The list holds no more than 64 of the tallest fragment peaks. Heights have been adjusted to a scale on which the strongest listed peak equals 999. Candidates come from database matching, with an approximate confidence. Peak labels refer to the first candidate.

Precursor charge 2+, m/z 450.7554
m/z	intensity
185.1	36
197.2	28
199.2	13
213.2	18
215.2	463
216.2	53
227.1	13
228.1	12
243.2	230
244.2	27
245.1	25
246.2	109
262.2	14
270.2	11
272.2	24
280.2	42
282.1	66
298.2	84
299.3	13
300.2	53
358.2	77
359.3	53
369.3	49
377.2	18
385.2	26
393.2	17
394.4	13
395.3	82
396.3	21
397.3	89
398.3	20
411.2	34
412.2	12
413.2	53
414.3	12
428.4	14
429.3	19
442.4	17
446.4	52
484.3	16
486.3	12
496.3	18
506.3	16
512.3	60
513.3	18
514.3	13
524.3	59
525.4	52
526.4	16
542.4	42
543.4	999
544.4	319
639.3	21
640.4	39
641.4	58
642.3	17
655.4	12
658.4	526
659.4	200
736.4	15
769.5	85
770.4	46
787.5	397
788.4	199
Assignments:
y2 246.2
y3 359.3
y4 446.4
y5 543.4
y5++ 272.2
y6 658.4
y7 787.5
b2 243.2
b3 358.2
b5 542.4
y6-H2O 640.4
y6-NH3 641.4
y7-H2O 769.5
b5-H2O 524.3
a2 215.2
y5 M+1 544.4
y6-NH3 M+1 642.3
y6 M+1 659.4
y7 M+1 788.4
Peptide: LEDPSIVK
Conf.: 98%
Theoretical neutral mass: 899.4964 Da
Precursor error: -0.2 ppm
Matched intensity: 75%
Bonds covered: 6 of 7
Order not shown by the fragments: V7-K8

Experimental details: Digestion protease: trypsin. Instrument: Orbitrap Fusion Lumos (fragmentation by HCD). MS2 resolution: low (0.5 m/z tolerance).